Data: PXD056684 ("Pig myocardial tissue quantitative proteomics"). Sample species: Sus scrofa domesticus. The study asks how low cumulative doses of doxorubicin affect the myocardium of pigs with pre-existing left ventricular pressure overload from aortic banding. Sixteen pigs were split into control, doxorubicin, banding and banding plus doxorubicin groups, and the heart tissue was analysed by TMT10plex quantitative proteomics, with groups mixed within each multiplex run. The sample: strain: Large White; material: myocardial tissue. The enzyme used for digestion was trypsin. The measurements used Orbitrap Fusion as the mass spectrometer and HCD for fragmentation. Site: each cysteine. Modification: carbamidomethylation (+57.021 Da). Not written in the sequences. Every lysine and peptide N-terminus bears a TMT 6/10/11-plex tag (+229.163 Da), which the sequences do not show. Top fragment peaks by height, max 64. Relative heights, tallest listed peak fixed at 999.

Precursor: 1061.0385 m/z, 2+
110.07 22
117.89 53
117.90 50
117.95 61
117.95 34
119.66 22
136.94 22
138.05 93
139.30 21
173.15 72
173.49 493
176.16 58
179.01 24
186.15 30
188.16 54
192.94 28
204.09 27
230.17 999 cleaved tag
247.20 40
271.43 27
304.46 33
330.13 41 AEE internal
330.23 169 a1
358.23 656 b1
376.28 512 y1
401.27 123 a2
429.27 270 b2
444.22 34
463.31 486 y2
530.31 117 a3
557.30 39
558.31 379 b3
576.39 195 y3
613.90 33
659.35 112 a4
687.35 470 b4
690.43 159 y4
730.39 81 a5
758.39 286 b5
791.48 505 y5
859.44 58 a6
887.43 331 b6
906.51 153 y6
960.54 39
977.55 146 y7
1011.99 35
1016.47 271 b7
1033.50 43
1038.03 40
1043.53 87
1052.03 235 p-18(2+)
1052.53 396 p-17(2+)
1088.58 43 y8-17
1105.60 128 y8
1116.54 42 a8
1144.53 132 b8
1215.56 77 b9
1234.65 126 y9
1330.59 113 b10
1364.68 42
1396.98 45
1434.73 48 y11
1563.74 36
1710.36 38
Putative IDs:
* QAEEAEEQAN(deam)TNLSK (almost certain)
Modified residues: deamidation on N10
Elemental formula: C82[13C]8H147N21[15N]2O35
Calculated monoisotopic mass: 2120.0639 Da
Observed mass: 2120.062 Da
Order not fixed by the main ion series: none